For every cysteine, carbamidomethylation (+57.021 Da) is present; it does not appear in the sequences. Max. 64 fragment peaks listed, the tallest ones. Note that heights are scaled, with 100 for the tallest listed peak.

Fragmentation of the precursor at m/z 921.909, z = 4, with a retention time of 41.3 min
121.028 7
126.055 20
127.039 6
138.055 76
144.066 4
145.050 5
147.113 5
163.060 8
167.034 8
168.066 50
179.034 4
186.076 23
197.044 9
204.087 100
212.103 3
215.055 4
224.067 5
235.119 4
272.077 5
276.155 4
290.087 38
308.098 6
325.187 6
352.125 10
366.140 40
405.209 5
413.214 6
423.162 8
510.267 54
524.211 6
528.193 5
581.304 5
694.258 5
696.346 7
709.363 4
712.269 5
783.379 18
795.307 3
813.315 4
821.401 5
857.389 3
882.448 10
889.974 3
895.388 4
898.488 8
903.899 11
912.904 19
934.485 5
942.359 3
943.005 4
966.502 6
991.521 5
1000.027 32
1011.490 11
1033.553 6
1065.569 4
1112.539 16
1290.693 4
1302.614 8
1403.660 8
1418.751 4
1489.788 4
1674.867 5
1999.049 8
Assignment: NPLGQAQSAVVIN[Glycan:HexNAc3Hex6NeuGc1]VTER
P(correct): 90%
Competing matches: none found
PTMs: an N-glycan of composition HexNAc3Hex6NeuGc1 on N13; Elemental formula: C147H246N28O80; Matched intensity: 61%; Bonds covered: 8 of 16; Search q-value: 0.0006; Protein match: Leukemia inhibitory factor receptor (Lifr, P42703); Residues: 409-425; Precursor neutral mass: 3683.607 Da
Assigned peaks:
138.055,HexNAc fragment oxonium
144.066,HexNAc fragment oxonium
168.066,HexNAc-2H2O oxonium
186.076,HexNAc-H2O oxonium
204.087,HexNAc oxonium
212.103,b2
290.087,NeuGc-H2O oxonium
308.098,NeuGc oxonium
325.187,b3
366.140,HexHexNAc oxonium
405.209,y3
510.267,b5
528.193,Hex2HexNAc oxonium
581.304,b6
709.363,b7
898.488,Y0++
966.502,b10
1000.027,Y1++
1065.569,b11
1999.049,Y1

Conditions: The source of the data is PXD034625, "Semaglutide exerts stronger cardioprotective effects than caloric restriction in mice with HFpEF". The sample derives from Mus musculus. Aged female mice were fed a high-fat diet with angiotensin II infusion to model HFpEF, then treated with semaglutide, vehicle or pair feeding, and compared with chow controls. Left ventricle and plasma proteomes were measured. The proteins were cleaved with trypsin. Precursor fragmentation: HCD.